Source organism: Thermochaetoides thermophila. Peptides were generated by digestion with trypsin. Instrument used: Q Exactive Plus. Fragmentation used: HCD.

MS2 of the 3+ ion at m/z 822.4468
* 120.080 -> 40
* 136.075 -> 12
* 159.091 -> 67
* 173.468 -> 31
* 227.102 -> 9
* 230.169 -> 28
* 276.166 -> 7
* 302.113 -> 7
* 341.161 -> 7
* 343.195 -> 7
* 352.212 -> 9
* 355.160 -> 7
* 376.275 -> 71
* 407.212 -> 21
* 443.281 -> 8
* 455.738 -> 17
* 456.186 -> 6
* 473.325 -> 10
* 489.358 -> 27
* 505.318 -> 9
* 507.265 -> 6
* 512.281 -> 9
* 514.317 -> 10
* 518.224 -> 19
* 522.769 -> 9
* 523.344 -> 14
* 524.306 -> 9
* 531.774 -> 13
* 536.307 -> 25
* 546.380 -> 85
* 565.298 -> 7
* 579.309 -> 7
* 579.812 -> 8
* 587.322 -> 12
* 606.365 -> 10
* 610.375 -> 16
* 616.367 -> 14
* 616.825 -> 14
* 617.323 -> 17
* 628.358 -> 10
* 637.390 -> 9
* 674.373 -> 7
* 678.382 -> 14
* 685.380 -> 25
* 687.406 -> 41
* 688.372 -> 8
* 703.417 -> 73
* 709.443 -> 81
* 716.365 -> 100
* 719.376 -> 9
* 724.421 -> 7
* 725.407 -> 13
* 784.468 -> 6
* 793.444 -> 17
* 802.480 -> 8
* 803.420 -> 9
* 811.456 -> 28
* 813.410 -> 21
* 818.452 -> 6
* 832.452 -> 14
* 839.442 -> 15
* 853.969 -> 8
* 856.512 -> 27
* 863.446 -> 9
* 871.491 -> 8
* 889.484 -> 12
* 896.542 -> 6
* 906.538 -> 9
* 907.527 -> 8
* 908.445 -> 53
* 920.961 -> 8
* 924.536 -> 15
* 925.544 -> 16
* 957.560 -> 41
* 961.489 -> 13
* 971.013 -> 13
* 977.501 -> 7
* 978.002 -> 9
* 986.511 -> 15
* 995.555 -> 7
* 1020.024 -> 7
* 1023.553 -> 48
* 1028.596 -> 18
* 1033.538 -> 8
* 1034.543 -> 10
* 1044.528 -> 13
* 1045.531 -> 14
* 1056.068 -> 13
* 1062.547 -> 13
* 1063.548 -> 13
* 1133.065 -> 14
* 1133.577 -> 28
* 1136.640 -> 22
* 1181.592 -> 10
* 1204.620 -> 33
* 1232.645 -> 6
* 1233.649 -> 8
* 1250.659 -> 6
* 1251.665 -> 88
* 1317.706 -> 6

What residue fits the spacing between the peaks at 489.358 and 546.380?
Subtraction gives 57.022, which matches the residue mass of glycine (G) (57.021).

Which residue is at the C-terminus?
K = lysine.

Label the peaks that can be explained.
376.28: y(1); 489.36: y(2); 546.38: y(3); 709.44: y(4); 856.51: y(5); 957.56: y(6); 1028.60: y(7); 587.32: b(3); 716.37: b(4); 813.41: b(5); 1023.55: b(7); 1136.64: b(8); 1251.67: b(9); 818.45: y(12)-NH3^2+; 1233.65: b(9)-H2O; 688.37: a(4); 995.56: a(7); 227.10: EP internal; 302.11: DW internal; 536.31: PPILD internal; 120.08: imm. F; 136.08: imm. Y; 159.09: imm. W; 230.17: tag ion

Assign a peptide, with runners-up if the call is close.
(tmt)-VEEEPPILDWATFYGLK(tmt) [99%]

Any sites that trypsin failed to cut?
There are none.

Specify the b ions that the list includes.
b3, b4, b5, b7, b8 and b9.